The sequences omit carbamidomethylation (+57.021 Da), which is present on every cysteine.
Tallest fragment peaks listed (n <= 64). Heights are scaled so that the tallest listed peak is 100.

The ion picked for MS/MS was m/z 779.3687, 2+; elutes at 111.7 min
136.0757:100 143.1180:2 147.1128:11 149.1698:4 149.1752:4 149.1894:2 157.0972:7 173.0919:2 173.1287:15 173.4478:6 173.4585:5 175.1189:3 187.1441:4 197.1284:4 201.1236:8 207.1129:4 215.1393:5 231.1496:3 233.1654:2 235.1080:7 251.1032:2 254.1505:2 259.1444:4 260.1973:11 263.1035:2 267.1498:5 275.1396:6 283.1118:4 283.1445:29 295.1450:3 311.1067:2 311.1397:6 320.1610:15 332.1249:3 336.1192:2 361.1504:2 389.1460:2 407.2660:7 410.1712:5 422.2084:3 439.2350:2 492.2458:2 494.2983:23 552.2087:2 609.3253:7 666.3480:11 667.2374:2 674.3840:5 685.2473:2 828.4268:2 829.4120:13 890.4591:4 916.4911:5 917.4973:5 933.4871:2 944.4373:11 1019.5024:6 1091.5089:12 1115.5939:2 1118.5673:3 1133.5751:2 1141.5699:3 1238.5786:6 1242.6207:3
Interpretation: GVYFFDYGN[Deamidated]SFLK, probability 0.99
Mods: deamidation on N9
Elemental formula: C77H100N14O21
Theoretical neutral mass: 1556.7187 Da
Precursor error: +2.6 ppm
Explained intensity: 66%
Bond coverage: 11 of 12
Protein match: Urocanate hydratase (hutU, D5RDU2)
Observed mass: 1556.723 Da
What each peak is:
- y1, 147.11
- y2, 260.20
- y3, 407.27
- y4, 494.30
- y5, 609.33
- y6, 666.35
- y7, 829.41
- y8, 944.44
- y9, 1091.51
- y10, 1238.58
- b2, 157.10
- b3, 320.16
- internal SF-CO, 207.11
- internal SF, 235.11
- internal FD, 263.10
- internal FF-CO, 267.15
- internal YF-CO, 283.14
- internal FF, 295.15
- internal YF, 311.14
- internal DYG, 336.12
- internal FFD, 410.17
- imm(Y), 136.08

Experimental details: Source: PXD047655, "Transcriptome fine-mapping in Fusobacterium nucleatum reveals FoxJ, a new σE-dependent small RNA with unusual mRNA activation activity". The sample was prepared from Fusobacterium nucleatum subsp. nucleatum ATCC 23726. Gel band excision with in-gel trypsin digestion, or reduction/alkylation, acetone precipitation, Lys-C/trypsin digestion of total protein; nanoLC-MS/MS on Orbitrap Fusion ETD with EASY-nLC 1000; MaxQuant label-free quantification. Conditions of this sample: strain: ATCC 23726; material: cells; genome: NZ_CP028109.1. Protease: trypsin. Instrument: Orbitrap Fusion, HCD.